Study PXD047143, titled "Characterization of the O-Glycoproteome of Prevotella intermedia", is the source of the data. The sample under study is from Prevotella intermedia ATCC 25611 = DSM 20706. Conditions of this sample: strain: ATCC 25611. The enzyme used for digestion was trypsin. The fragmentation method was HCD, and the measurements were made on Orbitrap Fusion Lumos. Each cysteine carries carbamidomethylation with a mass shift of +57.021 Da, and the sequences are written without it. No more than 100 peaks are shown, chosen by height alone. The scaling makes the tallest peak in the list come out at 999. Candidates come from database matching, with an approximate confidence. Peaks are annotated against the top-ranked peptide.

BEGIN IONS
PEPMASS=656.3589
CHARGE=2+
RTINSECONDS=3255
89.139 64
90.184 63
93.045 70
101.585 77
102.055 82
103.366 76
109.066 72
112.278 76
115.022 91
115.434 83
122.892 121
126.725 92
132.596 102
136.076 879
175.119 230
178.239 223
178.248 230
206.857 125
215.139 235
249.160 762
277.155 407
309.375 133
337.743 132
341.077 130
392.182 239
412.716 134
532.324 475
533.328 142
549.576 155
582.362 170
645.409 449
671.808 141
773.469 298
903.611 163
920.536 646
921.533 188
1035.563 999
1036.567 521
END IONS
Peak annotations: 136.076: imm Y | 175.119: y1 | 249.160: a2 | 277.155: b2 | 392.182: b3 | 532.324: y4 | 533.328: y4 iso1 | 645.409: y5 | 773.469: y6 | 920.536: y7 | 921.533: y7 iso1 | 1035.563: y8 | 1036.567: y8 iso1
Candidate: YLDFQLPFIR - near certain
Precursor error: +0.7 ppm; Matched intensity: 67%; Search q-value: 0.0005